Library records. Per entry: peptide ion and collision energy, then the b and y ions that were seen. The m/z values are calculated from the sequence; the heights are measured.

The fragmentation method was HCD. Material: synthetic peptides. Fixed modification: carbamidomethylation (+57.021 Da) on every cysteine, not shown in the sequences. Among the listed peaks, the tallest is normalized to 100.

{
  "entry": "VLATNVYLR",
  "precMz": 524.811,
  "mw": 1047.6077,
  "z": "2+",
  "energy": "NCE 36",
  "x": [175.119, 213.160, 284.197, 288.203, 451.266, 550.335, 664.378, 765.425, 836.462, 949.547],
  "rel_int": [13, 30, 3, 5, 14, 10, 17, 32, 100, 15],
  "annotation": ["y1", "b2", "b3", "y2", "y3", "y4", "y5", "y6", "y7", "y8"]
}

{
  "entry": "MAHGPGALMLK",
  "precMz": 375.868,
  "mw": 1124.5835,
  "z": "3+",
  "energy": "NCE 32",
  "x": [147.113, 170.576, 252.664, 260.197, 340.144, 365.220, 391.237, 397.165, 462.260, 497.779, 504.321, 551.240, 575.359, 622.277, 632.380, 729.433, 735.361, 786.454],
  "rel_int": [100, 4, 5, 82, 26, 5, 75, 21, 16, 5, 36, 24, 8, 50, 26, 12, 29, 44],
  "annotation": ["y1", "b3 2+", "y4 2+", "y2", "b3", "y7 2+", "y3", "b4", "y9 2+", "y10 2+", "y4", "b6", "y5", "b7", "y6", "y7", "b8", "y8"]
}

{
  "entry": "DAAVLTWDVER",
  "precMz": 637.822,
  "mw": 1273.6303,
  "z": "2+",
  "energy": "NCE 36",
  "x": [175.119, 187.071, 258.108, 304.162, 357.177, 403.230, 518.257, 704.336, 805.384, 918.468, 1017.536, 1088.573],
  "rel_int": [23, 84, 100, 4, 16, 32, 14, 29, 62, 87, 22, 7],
  "annotation": ["y1", "b2", "b3", "y2", "b4", "y3", "y4", "y5", "y6", "y7", "y8", "y9"]
}

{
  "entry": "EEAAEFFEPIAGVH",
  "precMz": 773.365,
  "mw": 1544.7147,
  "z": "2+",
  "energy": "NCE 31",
  "x": [156.077, 255.145, 259.092, 312.167, 330.130, 383.204, 401.167, 496.288, 530.209, 593.341, 677.278, 722.383, 824.346, 869.452, 1016.520, 1145.563, 1216.600, 1287.637],
  "rel_int": [27, 6, 40, 26, 37, 32, 16, 5, 11, 100, 5, 24, 2, 48, 51, 27, 14, 8],
  "annotation": ["y1", "y2", "b2", "y3", "b3", "y4", "b4", "y5", "b5", "y6", "b6", "y7", "b7", "y8", "y9", "y10", "y11", "y12"]
}